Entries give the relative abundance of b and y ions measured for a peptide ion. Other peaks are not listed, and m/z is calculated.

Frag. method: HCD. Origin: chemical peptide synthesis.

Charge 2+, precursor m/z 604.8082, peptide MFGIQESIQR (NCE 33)
175.119=13 y1; 279.116=42 b2; 303.178=10 y2; 336.138=73 b3; 380.701=4 y6++;
416.262=7 y3; 437.243=2 y7++; 449.222=3 b4; 503.294=32 y4; 539.288=4 y9++;
632.336=43 y5; 760.395=92 y6; 873.479=13 y7; 930.500=100 y8; 1077.569=17 y9

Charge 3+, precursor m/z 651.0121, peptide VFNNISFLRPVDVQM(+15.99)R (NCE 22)
247.144=20 b2; 361.187=4 b3; 430.718=2 y7++; 475.230=6 b4; 508.769=5 y8++;
546.303=5 b9++; 549.281=2 y4; 565.311=8 y9++; 588.314=11 b5; 638.845=15 y10++;
682.361=94 y11++; 738.903=20 y12++; 795.925=23 y13++; 852.946=100 y14++; 860.429=7 y7;
926.480=17 y15++

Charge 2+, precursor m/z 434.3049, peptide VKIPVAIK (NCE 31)
147.113=10 y1; 228.171=30 b2; 260.197=8 y2; 264.181=2 y5++; 331.234=16 y3;
341.255=23 b3; 384.771=11 y7++; 430.302=4 y4; 527.355=100 y5; 608.413=3 b6;
640.439=69 y6; 768.534=9 y7

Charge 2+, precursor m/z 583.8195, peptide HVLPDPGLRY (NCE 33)
237.135=37 b2; 350.219=13 b3; 409.214=1 y7++; 562.298=9 b5; 605.341=100 y5;
720.367=2 y6; 817.420=16 y7; 930.504=25 y8; 1029.573=6 y9

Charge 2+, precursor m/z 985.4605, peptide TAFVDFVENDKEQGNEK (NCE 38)
147.113=12 y1; 173.092=100 b2; 276.155=9 y2; 320.160=97 b3; 390.198=8 y3;
419.229=10 b4; 447.220=31 y4; 534.256=12 b5; 575.278=29 y5; 645.302=4 y11++;
681.324=6 b6; 704.321=33 y6; 718.836=3 y12++; 832.416=35 y7; 947.443=19 y8;
1061.486=23 y9; 1190.528=27 y10; 1289.597=14 y11; 1436.665=8 y12; 1551.692=8 y13